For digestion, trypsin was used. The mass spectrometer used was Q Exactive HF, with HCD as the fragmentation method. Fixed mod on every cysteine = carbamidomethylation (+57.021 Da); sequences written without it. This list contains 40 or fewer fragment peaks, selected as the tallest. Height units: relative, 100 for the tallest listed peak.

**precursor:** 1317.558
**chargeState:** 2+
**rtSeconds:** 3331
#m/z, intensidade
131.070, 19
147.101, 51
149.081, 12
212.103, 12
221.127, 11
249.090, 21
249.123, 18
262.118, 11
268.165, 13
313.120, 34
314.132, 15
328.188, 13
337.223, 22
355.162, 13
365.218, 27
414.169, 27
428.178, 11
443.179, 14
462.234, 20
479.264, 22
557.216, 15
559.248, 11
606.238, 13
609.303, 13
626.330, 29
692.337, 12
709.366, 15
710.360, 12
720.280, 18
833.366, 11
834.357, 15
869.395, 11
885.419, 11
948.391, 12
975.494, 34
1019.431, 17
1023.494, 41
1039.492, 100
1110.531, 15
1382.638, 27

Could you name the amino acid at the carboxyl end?
Phenylalanine [F].

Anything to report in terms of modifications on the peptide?
Yes, it is modified: oxidation on M22.

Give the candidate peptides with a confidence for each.
NPTDEYLDAMMNEAPGPINFTM(+15.99)F 99%

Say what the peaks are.
212.10: b2; 249.12: y2-CH4SO; 268.17: int GPI; 313.12: y2; 314.13: int PTD; 355.16: int EAPG; 365.22: int PGPI; 414.17: y3; 428.18: b4; 443.18: int PTDE; 479.26: int PGPIN; 557.22: b5; 606.24: int PTDEY; 626.33: int PGPINF; 720.28: b6; 833.37: b7; 885.42: y7; 948.39: b8; 975.49: y9-CH4SO; 1019.43: b9; 1039.49: y9; 1110.53: y10

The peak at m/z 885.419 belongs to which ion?
The peak at m/z 885.419 is y7: the last 7 residues (PINFTMF), charge 1+.

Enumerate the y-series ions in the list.
y2, y3, y7, y9 and y10.

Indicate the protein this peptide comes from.
Myosin regulatory light chain 12A (MYL12A, P19105), residues 63 to 85.